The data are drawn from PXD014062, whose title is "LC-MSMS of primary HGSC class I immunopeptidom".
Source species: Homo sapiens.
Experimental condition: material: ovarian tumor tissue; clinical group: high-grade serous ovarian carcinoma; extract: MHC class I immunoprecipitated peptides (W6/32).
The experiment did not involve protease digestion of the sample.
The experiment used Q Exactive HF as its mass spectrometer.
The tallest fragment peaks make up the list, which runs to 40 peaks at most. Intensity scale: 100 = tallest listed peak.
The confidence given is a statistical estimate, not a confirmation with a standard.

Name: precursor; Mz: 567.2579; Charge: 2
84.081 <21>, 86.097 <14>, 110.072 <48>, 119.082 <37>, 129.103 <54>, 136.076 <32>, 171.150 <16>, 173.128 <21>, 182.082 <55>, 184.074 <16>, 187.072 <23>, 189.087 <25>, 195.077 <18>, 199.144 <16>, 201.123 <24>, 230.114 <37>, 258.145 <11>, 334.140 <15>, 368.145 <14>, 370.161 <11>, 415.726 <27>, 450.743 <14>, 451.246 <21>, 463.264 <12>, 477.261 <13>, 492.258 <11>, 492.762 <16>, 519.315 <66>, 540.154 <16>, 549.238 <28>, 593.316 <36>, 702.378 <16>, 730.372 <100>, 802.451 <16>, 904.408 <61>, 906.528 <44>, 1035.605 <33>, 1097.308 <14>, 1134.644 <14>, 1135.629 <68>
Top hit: TQYQDTSKY (prob. 0.90)
Modified residues: none
Formula: C49H72N12O19
Theoretical neutral mass: 1132.5037 Da
Organism: Homo sapiens
Marked peaks: 182.082 is y1+; 904.408 is y7+; 230.114 is b2+; 84.081 is imm. K-NH3; 136.076 is imm. Y